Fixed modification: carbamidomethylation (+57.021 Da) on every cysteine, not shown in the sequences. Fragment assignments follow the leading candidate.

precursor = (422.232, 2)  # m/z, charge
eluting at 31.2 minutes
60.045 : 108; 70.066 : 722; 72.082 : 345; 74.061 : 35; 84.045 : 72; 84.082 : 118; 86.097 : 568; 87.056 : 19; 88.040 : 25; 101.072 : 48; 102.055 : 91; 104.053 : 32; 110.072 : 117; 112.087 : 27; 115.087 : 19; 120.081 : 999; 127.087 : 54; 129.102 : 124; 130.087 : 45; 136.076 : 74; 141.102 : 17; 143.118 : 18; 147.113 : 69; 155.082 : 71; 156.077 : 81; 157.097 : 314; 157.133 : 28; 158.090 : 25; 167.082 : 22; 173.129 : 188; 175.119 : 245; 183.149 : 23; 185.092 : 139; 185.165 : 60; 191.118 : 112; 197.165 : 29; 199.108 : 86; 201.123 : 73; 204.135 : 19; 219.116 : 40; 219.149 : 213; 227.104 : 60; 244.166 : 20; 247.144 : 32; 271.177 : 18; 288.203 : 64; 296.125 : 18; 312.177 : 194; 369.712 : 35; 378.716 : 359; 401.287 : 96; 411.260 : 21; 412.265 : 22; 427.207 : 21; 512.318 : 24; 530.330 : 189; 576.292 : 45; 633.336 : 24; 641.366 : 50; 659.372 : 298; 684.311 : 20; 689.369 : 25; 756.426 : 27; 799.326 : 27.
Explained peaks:
m/z 175.119: y(1) +R
m/z 288.203: y(2) +L
m/z 401.287: y(3) +L
m/z 530.330: y(4) +E
m/z 659.372: y(5) +E
m/z 756.426: y(6) +P
m/z 378.716: y(6)²⁺
m/z 185.092: b(2) +SP
m/z 158.090: y(1)-NH3
m/z 271.177: y(2)-NH3
m/z 512.318: y(4)-H2O
m/z 641.366: y(5)-H2O
m/z 369.712: y(6)-H2O²⁺
m/z 167.082: b(2)-H2O
m/z 296.125: b(3)-H2O
m/z 60.045: a(1)
m/z 157.097: a(2)
m/z 199.108: internal PE-CO
m/z 227.104: internal PE
m/z 70.066: imm. P
m/z 84.045: imm. E-H2O
m/z 86.097: imm. L/I
m/z 102.055: imm. E
m/z 112.087: imm. R-NH3
Best match: SPEELLR (prob. 99%)
Modified residues: none | Elemental formula: C36H62N10O13 | Calculated mass: 842.4498 Da | Backbone bonds with an ion: 6 of 6 | Species: Myxococcus xanthus | Observed mass: 842.449 Da | Residues whose order the peaks leave open: none

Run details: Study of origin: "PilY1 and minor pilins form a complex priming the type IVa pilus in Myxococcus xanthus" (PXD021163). The sample under study is from Myxococcus xanthus DK 1622. Experimental condition: strain: DK1622 derivative. Cleaved with trypsin. Instrument | Q Exactive.